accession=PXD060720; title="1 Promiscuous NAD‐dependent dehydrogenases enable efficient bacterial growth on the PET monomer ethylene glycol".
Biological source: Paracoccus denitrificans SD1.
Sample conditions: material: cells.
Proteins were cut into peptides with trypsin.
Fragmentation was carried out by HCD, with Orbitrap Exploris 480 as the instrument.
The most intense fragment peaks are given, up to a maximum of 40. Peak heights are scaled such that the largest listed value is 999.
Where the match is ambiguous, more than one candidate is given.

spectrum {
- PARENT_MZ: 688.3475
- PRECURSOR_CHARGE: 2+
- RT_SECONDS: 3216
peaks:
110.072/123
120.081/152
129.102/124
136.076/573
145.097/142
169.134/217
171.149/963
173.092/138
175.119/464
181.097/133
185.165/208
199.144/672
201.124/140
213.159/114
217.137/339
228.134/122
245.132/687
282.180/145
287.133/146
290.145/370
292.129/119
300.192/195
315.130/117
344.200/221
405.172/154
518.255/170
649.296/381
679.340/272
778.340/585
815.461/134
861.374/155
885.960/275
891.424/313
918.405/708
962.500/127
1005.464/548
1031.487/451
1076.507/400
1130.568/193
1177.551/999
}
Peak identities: 175.119: y1 +R, 290.145: y2 +D, 405.172: y3 +D, 518.255: y4 +I, 649.296: y5 +M, 778.340: y6 +E, 891.424: y7 +L, 1005.464: y8 +N, 1076.507: y9 +A, 1177.551: y10 +T, 199.144: b2 +VV, 300.192: b3 +T, 282.180: b3-H2O, 171.149: a2, 679.340: precursor-H2O++, 145.097: TA-CO internal, 173.092: TA internal, 201.124: VT internal, 217.137: MI-CO internal, 228.134: NL internal, 245.132: MI internal, 287.133: TAN internal
Possible identities:
- VVTANLEMIDDR (99%)
Modifications: none
Molecular formula: C57H98N16O21S
Theoretical neutral mass: 1374.6813 Da
Backbone bonds with an ion: 10 of 11
Source protein: Bifunctional uridylyltransferase/uridylyl-removing enzyme (glnD, A1B928)
Position in protein: 430-441
Species: Paracoccus denitrificans
Order not shown by the fragments: none